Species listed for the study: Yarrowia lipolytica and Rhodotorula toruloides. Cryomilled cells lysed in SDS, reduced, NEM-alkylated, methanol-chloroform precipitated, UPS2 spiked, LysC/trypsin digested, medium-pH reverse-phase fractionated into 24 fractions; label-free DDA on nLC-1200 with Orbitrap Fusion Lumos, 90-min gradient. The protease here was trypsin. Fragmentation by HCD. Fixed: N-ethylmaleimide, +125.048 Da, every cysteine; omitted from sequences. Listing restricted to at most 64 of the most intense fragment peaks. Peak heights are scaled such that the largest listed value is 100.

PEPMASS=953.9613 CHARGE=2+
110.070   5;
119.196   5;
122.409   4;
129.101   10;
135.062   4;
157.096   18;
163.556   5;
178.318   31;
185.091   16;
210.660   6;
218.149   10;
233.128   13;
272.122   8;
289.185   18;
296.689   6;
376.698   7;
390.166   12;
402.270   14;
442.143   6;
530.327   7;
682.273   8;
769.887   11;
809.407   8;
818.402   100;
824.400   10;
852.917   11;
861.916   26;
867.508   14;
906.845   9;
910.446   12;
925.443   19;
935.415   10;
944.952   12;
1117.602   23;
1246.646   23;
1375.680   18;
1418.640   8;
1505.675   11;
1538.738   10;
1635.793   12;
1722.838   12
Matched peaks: 218.149 = y(2) +AK, 289.185 = y(3) +A, 402.270 = y(4) +L, 530.327 = y(5) +Q, 867.508 = y(8) +SHL, 1117.602 = y(10) +YS, 1246.646 = y(11) +E, 1375.680 = y(12) +E, 1538.738 = y(13) +Y, 769.887 = y(13)++, 1635.793 = y(14) +P, 818.402 = y(14)++, 1722.838 = y(15) +S, 861.916 = y(15)++, 910.446 = y(16)++ +P, 185.091 = b(2) +SP, 272.122 = b(3) +S, 1505.675 = b(13), 129.101 = y(1)-H2O, 809.407 = y(14)-H2O++, 852.917 = y(15)-H2O++, 157.096 = a(2), 944.952 = p-H2O++, 390.166 = int(PYE), 682.273 = int(PYEEY), 110.070 = immonium H
Best hit: SPSPYEEYSSHLQLAAK
Certainty: 99%
Mods: none | Elemental formula: C85H127N21O29 | Error: -1.5 ppm | Share of listed intensity explained: 75% | From protein: Small ribosomal subunit protein uS5 (FGENESH: predicted gene_3.548, A0A061AXW8) | Residues: 239-255 | Organism: Rhodotorula toruloides | Measured neutral mass: 1905.908 Da | Termini: one end was not made by the enzyme | Residues whose order the peaks leave open: Y8-S9, S10-L12, A16-K17